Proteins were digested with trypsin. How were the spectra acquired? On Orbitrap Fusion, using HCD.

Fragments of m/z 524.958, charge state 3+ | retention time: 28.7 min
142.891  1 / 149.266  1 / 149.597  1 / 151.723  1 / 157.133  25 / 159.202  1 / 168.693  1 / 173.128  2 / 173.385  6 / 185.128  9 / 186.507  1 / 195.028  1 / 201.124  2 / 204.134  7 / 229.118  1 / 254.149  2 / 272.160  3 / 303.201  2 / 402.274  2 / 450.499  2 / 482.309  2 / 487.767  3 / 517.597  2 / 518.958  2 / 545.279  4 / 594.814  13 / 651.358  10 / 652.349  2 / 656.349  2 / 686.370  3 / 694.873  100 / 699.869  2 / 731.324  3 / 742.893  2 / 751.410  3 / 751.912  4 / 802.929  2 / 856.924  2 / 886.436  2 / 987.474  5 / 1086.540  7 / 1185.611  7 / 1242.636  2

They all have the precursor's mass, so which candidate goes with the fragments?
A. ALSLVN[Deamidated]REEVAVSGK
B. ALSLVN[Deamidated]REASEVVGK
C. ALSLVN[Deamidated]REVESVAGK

ALSLVN[Deamidated]REASEVVGK (B).

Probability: 0.98
Peak annotations:
  157.133 a_2
  173.128 internal LS-CO
  185.128 b_2
  201.124 internal LS
  204.134 y_2
  229.118 internal EV
  254.149 b_3-H2O
  272.160 b_3
  303.201 y_3
  402.274 y_4
  487.767 y_9++
  518.958 precursor-H2O+++
  545.279 y_10++
  594.814 y_11++
  651.358 y_12++
  694.873 y_13++
  742.893 y_14-NH3++
  751.410 y_14++
  751.912 y_14++ 13C